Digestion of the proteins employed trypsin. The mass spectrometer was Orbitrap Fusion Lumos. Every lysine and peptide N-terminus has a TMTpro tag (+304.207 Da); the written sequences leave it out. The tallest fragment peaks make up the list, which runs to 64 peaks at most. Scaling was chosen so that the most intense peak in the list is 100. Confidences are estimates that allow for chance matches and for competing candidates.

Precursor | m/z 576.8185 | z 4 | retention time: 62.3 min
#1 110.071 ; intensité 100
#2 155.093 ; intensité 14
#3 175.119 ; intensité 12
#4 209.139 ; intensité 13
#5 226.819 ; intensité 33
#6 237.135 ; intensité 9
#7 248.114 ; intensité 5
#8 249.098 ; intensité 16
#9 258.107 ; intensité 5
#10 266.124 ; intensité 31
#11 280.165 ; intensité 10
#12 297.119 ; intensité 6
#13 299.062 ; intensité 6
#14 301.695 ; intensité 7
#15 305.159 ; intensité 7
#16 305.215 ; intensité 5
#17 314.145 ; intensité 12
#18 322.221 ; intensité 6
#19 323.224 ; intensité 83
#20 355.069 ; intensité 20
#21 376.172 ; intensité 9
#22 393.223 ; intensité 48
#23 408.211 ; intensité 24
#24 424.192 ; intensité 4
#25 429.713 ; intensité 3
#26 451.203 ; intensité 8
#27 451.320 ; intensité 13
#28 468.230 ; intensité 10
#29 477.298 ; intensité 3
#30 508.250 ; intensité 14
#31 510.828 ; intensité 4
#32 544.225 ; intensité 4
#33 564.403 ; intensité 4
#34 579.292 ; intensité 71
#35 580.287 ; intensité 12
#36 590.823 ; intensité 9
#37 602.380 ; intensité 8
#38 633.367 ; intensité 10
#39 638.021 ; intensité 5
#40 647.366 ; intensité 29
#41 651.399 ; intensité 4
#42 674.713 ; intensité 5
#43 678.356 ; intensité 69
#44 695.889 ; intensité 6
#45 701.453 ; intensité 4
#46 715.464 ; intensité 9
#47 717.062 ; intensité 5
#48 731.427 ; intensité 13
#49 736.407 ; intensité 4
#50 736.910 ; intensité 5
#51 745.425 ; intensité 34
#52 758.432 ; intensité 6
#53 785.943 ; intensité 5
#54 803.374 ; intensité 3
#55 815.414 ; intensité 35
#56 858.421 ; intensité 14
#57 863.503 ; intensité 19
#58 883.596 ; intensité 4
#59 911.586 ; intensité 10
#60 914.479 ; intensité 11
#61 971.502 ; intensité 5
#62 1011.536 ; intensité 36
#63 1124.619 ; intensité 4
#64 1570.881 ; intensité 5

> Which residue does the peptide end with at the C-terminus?
R, that is, arginine.

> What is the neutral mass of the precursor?
2303.245 Da, found by subtracting 1.00728 from the m/z and multiplying the difference by 4.

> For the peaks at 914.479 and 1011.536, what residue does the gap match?
Spacing 97.057 -> proline (P), residue mass 97.053.

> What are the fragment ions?
175.12 [y1 +R], 393.22 [y3 +AF], 508.25 [y4 +D], 579.29 [y5 +A], 678.36 [y6 +V], 815.41 [y7 +H], 408.21 [y7²⁺], 914.48 [y8 +V], 1011.54 [y9 +P], 1124.62 [y10 +L], 590.82 [b8²⁺], 647.37 [b9²⁺ +L], 695.89 [b10²⁺ +P], 745.43 [b11²⁺ +V], 638.02 [b15³⁺], 305.16 [y2-NH3], 736.91 [b11-NH3²⁺], 209.14 [internal VH-CO], 237.14 [internal VH], 258.11 [internal ADA], 314.15 [internal QQG], 110.07 [imm(H)], 305.22 [tag ion]

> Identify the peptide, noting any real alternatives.
HQQGQPLSLPVHVADAFR - 99%

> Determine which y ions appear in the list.
y1, y3, y4, y5, y6, y7, y8, y9 and y10.

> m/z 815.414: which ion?
m/z 815.414 is y7: the last 7 residues (HVADAFR), charge 1+.

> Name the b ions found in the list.
b8, b9, b10, b11 and b15.

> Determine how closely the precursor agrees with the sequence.
The theoretical m/z is 576.8188, which gives an error of -0.5 ppm.